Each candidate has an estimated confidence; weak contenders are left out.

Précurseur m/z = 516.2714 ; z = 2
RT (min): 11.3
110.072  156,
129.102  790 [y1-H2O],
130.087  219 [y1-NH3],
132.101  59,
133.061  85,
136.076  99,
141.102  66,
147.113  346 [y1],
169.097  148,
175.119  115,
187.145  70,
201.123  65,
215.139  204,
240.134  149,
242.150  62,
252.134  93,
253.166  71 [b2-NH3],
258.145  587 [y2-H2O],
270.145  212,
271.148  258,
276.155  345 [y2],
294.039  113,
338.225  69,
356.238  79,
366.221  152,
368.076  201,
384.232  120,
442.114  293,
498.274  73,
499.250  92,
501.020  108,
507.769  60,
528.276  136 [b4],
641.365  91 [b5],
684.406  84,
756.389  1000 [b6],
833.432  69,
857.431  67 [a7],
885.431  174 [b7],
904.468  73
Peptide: LREELDEK (very high)
Mods: none
Molecular formula: C43H74N12O17
Calculated monoisotopic mass: 1030.5295 Da
Precursor error: -1.2 ppm
Bonds covered: 4 of 7
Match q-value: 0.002

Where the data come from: Peptides were produced with trypsin as the protease. Spectra were recorded on Q Exactive using HCD fragmentation.